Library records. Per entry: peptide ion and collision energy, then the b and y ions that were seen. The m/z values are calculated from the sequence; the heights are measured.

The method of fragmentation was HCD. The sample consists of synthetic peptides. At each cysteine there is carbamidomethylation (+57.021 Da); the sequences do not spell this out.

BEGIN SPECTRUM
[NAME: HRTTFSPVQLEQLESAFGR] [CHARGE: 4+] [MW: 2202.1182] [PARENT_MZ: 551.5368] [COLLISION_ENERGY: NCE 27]
ProductMz & rel_int % & Ion \\
1296.670 & 2 & b11 \\
1054.543 & 5 & b9 \\
1036.506 & 3 & y9 \\
926.484 & 12 & b8 \\
907.463 & 19 & y8 \\
833.931 & 3 & b14 2+ \\
779.405 & 33 & y7 \\
769.410 & 11 & b13 2+ \\
730.363 & 10 & b6 \\
712.868 & 81 & b12 2+ \\
666.321 & 71 & y6 \\
648.838 & 43 & b11 2+ \\
643.331 & 5 & b5 \\
584.317 & 50 & b10 2+ \\
575.299 & 2 & y10 2+ \\
537.278 & 68 & y5 \\
527.775 & 100 & b9 2+ \\
513.276 & 4 & b13 3+ \\
475.581 & 2 & b12 3+ \\
463.746 & 27 & b8 2+ \\
454.235 & 2 & y8 2+ \\
450.246 & 19 & y4 \\
432.895 & 8 & b11 3+ \\
414.212 & 10 & b7 2+ \\
389.880 & 5 & b10 3+ \\
379.209 & 22 & y3 \\
365.685 & 6 & b6 2+ \\
352.186 & 7 & b9 3+ \\
269.143 & 1 & y5 2+ \\
232.140 & 10 & y2 \\
175.119 & 3 & y1 \\
END SPECTRUM

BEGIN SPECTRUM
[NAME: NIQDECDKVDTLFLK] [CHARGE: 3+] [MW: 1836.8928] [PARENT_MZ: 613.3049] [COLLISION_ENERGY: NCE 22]
ProductMz & rel_int % & Ion \\
963.587 & 1 & y8 \\
862.432 & 3 & y14 2+ \\
835.492 & 2 & y7 \\
805.890 & 100 & y13 2+ \\
741.861 & 24 & y12 2+ \\
736.424 & 5 & y6 \\
684.347 & 4 & y11 2+ \\
621.397 & 2 & y5 \\
619.826 & 2 & y10 2+ \\
539.811 & 1 & y9 2+ \\
502.211 & 1 & b8 2+ \\
482.297 & 1 & y8 2+ \\
407.265 & 2 & y3 \\
356.193 & 2 & b3 \\
260.197 & 2 & y2 \\
228.134 & 21 & b2 \\
147.113 & 3 & y1 \\
END SPECTRUM

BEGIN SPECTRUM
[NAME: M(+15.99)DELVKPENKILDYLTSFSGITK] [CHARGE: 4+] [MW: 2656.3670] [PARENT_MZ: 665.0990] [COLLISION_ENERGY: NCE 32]
ProductMz & rel_int % & Ion \\
1344.705 & 2 & y12 \\
1231.620 & 3 & y11 \\
1116.594 & 4 & y10 \\
1072.498 & 2 & b9 \\
963.515 & 4 & y17 2+ \\
953.530 & 10 & y9 \\
909.471 & 3 & b15 2+ \\
852.929 & 10 & b14 2+ \\
840.446 & 100 & y8 \\
793.445 & 5 & y14 2+ \\
771.398 & 11 & b13 2+ \\
739.398 & 80 & y7 \\
713.884 & 11 & b12 2+ \\
657.342 & 9 & b11 2+ \\
652.366 & 47 & y6 \\
604.265 & 18 & b5 \\
600.800 & 4 & b10 2+ \\
568.955 & 6 & b14 3+ \\
514.601 & 4 & b13 3+ \\
505.298 & 43 & y5 \\
505.196 & 25 & b4 \\
477.269 & 2 & y9 2+ \\
420.727 & 6 & y8 2+ \\
418.266 & 16 & y4 \\
392.112 & 34 & b3 \\
370.203 & 3 & y7 2+ \\
361.245 & 3 & y3 \\
326.687 & 2 & y6 2+ \\
263.070 & 29 & b2 \\
248.160 & 22 & y2 \\
147.113 & 7 & y1 \\
END SPECTRUM

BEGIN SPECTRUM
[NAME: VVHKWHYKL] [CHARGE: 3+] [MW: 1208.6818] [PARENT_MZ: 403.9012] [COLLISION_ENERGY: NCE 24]
ProductMz & rel_int % & Ion \\
950.500 & 1 & b7 \\
874.493 & 5 & y6 \\
746.398 & 5 & y5 \\
560.319 & 2 & y4 \\
555.814 & 30 & y8 2+ \\
539.801 & 5 & b8 2+ \\
506.280 & 100 & y7 2+ \\
475.753 & 1 & b7 2+ \\
464.298 & 1 & b4 \\
437.750 & 6 & y6 2+ \\
423.260 & 4 & y3 \\
394.222 & 2 & b6 2+ \\
373.703 & 2 & y5 2+ \\
336.203 & 3 & b3 \\
280.663 & 1 & y4 2+ \\
260.197 & 4 & y2 \\
199.144 & 9 & b2 \\
132.102 & 2 & y1 \\
END SPECTRUM

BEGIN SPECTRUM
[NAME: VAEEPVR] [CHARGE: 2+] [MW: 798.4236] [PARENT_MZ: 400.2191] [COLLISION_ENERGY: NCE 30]
ProductMz & rel_int % & Ion \\
700.362 & 95 & y6 \\
629.325 & 100 & y5 \\
500.283 & 40 & y4 \\
371.240 & 61 & y3 \\
350.685 & 1 & y6 2+ \\
300.155 & 5 & b3 \\
274.187 & 3 & y2 \\
175.119 & 22 & y1 \\
171.113 & 43 & b2 \\
END SPECTRUM

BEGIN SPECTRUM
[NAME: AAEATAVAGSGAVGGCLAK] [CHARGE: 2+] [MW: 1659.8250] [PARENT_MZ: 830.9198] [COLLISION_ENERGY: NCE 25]
ProductMz & rel_int % & Ion \\
1514.727 & 1 & b18 \\
1443.690 & 2 & b17 \\
1389.715 & 2 & y16 \\
1318.678 & 13 & y15 \\
1217.631 & 22 & y14 \\
1146.594 & 47 & y13 \\
1113.553 & 1 & b14 \\
1056.532 & 6 & b13 \\
1047.525 & 100 & y12 \\
976.488 & 96 & y11 \\
957.464 & 7 & b12 \\
919.467 & 21 & y10 \\
886.427 & 2 & b11 \\
832.435 & 27 & y9 \\
829.405 & 8 & b10 \\
775.413 & 8 & y8 \\
759.883 & 2 & y17 2+ \\
742.373 & 8 & b9 \\
704.376 & 13 & y7 \\
695.361 & 2 & y16 2+ \\
685.352 & 26 & b8 \\
659.843 & 2 & y15 2+ \\
614.314 & 33 & b7 \\
609.319 & 1 & y14 2+ \\
605.308 & 25 & y6 \\
548.286 & 7 & y5 \\
515.246 & 29 & b6 \\
491.265 & 2 & y4 \\
444.209 & 10 & b5 \\
343.161 & 8 & b4 \\
331.234 & 3 & y3 \\
272.124 & 8 & b3 \\
218.150 & 5 & y2 \\
147.113 & 5 & y1 \\
143.081 & 5 & b2 \\
END SPECTRUM

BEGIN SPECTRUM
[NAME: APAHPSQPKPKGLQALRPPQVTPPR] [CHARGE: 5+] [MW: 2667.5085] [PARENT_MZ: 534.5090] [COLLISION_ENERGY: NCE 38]
ProductMz & rel_int % & Ion \\
990.597 & 24 & y18 2+ \\
942.070 & 5 & y17 2+ \\
891.505 & 21 & y8 \\
878.023 & 77 & y16 2+ \\
829.497 & 11 & y15 2+ \\
765.449 & 100 & y14 2+ \\
764.781 & 56 & y21 3+ \\
736.938 & 9 & y13 2+ \\
732.431 & 17 & y20 3+ \\
700.732 & 5 & b20 3+ \\
689.337 & 9 & b7 \\
680.396 & 53 & y12 2+ \\
660.734 & 22 & y18 3+ \\
628.383 & 15 & y17 3+ \\
616.367 & 72 & y11 2+ \\
585.684 & 40 & y16 3+ \\
580.849 & 29 & y10 2+ \\
569.341 & 16 & y5 \\
561.278 & 3 & b6 \\
553.334 & 10 & y15 3+ \\
524.307 & 13 & y9 2+ \\
470.272 & 23 & y4 \\
446.256 & 16 & y8 2+ \\
397.730 & 2 & y7 2+ \\
377.193 & 16 & b4 \\
369.224 & 50 & y3 \\
349.203 & 12 & y6 2+ \\
272.172 & 8 & y2 \\
240.134 & 8 & b3 \\
235.640 & 2 & y4 2+ \\
185.116 & 2 & y3 2+ \\
175.119 & 20 & y1 \\
169.097 & 30 & b2 \\
END SPECTRUM

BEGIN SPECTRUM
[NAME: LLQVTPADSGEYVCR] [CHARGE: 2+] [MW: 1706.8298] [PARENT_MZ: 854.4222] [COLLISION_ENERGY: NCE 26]
ProductMz & rel_int % & Ion \\
1481.669 & 2 & y13 \\
1353.610 & 16 & y12 \\
1254.542 & 36 & y11 \\
1153.494 & 100 & y10 \\
1056.442 & 3 & y9 \\
985.404 & 3 & y8 \\
870.377 & 8 & y7 \\
797.880 & 1 & y14 2+ \\
783.345 & 2 & y6 \\
741.338 & 4 & y13 2+ \\
726.324 & 1 & y5 \\
652.403 & 1 & b6 \\
627.775 & 5 & y11 2+ \\
597.281 & 2 & y4 \\
577.251 & 8 & y10 2+ \\
555.350 & 15 & b5 \\
454.302 & 10 & b4 \\
434.218 & 1 & y3 \\
355.234 & 32 & b3 \\
335.150 & 2 & y2 \\
227.175 & 7 & b2 \\
175.119 & 1 & y1 \\
END SPECTRUM

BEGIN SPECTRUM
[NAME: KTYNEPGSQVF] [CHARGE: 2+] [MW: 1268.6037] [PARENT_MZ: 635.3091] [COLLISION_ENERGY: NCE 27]
ProductMz & rel_int % & Ion \\
1104.532 & 24 & b10 \\
1005.464 & 100 & b9 \\
877.405 & 18 & y8 \\
790.373 & 15 & b7 \\
763.362 & 2 & y7 \\
733.352 & 2 & b6 \\
636.299 & 43 & b5 \\
634.320 & 29 & y6 \\
552.770 & 18 & b10 2+ \\
507.256 & 4 & b4 \\
503.235 & 12 & b9 2+ \\
480.245 & 3 & y4 \\
439.206 & 10 & b8 2+ \\
395.690 & 6 & b7 2+ \\
393.213 & 4 & y3 \\
367.179 & 2 & b6 2+ \\
318.653 & 1 & b5 2+ \\
265.155 & 26 & y2 \\
230.150 & 3 & b2 \\
166.086 & 34 & y1 \\
END SPECTRUM

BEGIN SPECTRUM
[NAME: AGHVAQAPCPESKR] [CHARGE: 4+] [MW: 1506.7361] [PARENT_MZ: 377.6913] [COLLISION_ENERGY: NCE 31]
ProductMz & rel_int % & Ion \\
873.425 & 3 & y7 \\
776.372 & 17 & y6 \\
635.326 & 3 & b7 \\
616.341 & 100 & y5 \\
564.289 & 18 & b6 \\
519.289 & 6 & y4 \\
472.735 & 5 & y8 2+ \\
437.216 & 31 & y7 2+ \\
436.230 & 15 & b5 \\
390.246 & 11 & y3 \\
388.690 & 14 & y6 2+ \\
365.193 & 14 & b4 \\
318.167 & 2 & b7 2+ \\
308.674 & 14 & y5 2+ \\
303.214 & 2 & y2 \\
291.813 & 12 & y7 3+ \\
282.648 & 3 & b6 2+ \\
266.125 & 18 & b3 \\
218.619 & 2 & b5 2+ \\
195.627 & 6 & y3 2+ \\
175.119 & 10 & y1 \\
129.066 & 2 & b2 \\
END SPECTRUM

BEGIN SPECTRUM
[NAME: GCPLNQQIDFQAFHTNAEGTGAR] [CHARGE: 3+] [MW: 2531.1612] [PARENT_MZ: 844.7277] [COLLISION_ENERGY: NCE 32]
ProductMz & rel_int % & Ion \\
1621.735 & 28 & y15 \\
1506.708 & 23 & y14 \\
1359.640 & 28 & y13 \\
1231.581 & 52 & y12 \\
1160.544 & 55 & y11 \\
1158.062 & 34 & y21 2+ \\
1109.535 & 13 & y20 2+ \\
1052.993 & 49 & y19 2+ \\
1013.476 & 95 & y10 \\
995.972 & 13 & y18 2+ \\
931.943 & 39 & y17 2+ \\
911.440 & 30 & b8 \\
876.417 & 100 & y9 \\
867.913 & 55 & y16 2+ \\
811.371 & 64 & y15 2+ \\
775.369 & 57 & y8 \\
753.858 & 50 & y14 2+ \\
680.324 & 11 & y13 2+ \\
670.298 & 7 & b6 \\
661.326 & 22 & y7 \\
616.294 & 21 & y12 2+ \\
590.289 & 23 & y6 \\
580.776 & 17 & y11 2+ \\
542.239 & 6 & b5 \\
507.242 & 36 & y10 2+ \\
461.247 & 48 & y5 \\
428.196 & 15 & b4 \\
404.225 & 5 & y4 \\
315.112 & 15 & b3 \\
303.178 & 9 & y3 \\
218.059 & 81 & b2 \\
175.119 & 27 & y1 \\
END SPECTRUM

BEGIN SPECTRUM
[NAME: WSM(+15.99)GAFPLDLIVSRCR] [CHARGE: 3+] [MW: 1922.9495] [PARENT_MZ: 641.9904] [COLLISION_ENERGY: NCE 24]
ProductMz & rel_int % & Ion \\
869.442 & 62 & y15 2+ \\
825.926 & 77 & y14 2+ \\
795.411 & 5 & b14 2+ \\
752.409 & 100 & y13 2+ \\
723.898 & 24 & y12 2+ \\
688.379 & 53 & y11 2+ \\
614.845 & 78 & y10 2+ \\
452.263 & 11 & y7 2+ \\
421.154 & 7 & b3 \\
274.119 & 20 & b2 \\
175.119 & 5 & y1 \\
END SPECTRUM

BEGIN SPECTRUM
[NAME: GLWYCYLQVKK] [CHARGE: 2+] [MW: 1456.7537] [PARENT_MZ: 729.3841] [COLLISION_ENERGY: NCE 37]
ProductMz & rel_int % & Ion \\
1287.655 & 14 & y9 \\
1101.576 & 88 & y8 \\
956.433 & 2 & b7 \\
938.513 & 100 & y7 \\
843.349 & 3 & b6 \\
778.482 & 54 & y6 \\
680.286 & 3 & b5 \\
644.331 & 4 & y9 2+ \\
615.419 & 49 & y5 \\
520.255 & 9 & b4 \\
502.335 & 46 & y4 \\
469.760 & 9 & y7 2+ \\
374.276 & 54 & y3 \\
357.192 & 61 & b3 \\
275.208 & 86 & y2 \\
171.113 & 35 & b2 \\
147.113 & 40 & y1 \\
END SPECTRUM